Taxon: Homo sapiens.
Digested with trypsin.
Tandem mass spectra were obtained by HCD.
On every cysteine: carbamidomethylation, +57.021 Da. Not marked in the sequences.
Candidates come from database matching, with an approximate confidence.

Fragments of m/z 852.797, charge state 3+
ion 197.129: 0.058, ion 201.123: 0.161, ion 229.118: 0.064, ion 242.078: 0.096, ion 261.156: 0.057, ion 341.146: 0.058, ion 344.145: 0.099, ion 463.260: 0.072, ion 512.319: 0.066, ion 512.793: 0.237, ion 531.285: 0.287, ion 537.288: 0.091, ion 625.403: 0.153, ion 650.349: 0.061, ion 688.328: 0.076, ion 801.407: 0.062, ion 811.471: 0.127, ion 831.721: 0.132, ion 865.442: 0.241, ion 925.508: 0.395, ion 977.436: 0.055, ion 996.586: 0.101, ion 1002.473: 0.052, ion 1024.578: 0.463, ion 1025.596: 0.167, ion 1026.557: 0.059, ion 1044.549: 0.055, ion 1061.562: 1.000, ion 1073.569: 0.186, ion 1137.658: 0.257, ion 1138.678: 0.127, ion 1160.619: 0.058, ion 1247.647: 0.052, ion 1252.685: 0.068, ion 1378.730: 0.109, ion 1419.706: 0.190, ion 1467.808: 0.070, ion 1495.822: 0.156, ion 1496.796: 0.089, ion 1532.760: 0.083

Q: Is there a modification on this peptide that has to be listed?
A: Yes. Modification(s): deamidation on N11.

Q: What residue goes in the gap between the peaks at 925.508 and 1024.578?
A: Difference 99.070, in line with valine (V) (residue mass 99.068).

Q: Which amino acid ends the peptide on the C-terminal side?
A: Lysine, i.e. K.

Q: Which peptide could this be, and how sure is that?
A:
* RLIEIGENVLN[+0.9840]GSVPVSQFEINK [confident]

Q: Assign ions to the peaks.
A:
261.156 y2
650.349 y5
865.442 y7
1061.562 y9
531.285 y9 2+
1160.619 y10
1247.647 y11
1419.706 y13
512.319 b4
625.403 b5
811.471 b7
925.508 b8
463.260 b8 2+
1024.578 b9
512.793 b9 2+
1137.658 b10
1252.685 b11
1495.822 b14
1044.549 y9-NH3
1378.730 b13-H2O
996.586 a9
1467.808 a14
197.129 int(VP)
201.123 int(LN[+0.9840]-CO)
229.118 int(LN[+0.9840])
688.328 int(PVSQFE)

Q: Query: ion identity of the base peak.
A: The signal at m/z 1061.562 is annotated y9: the last 9 residues (PVSQFEINK), charge 1+.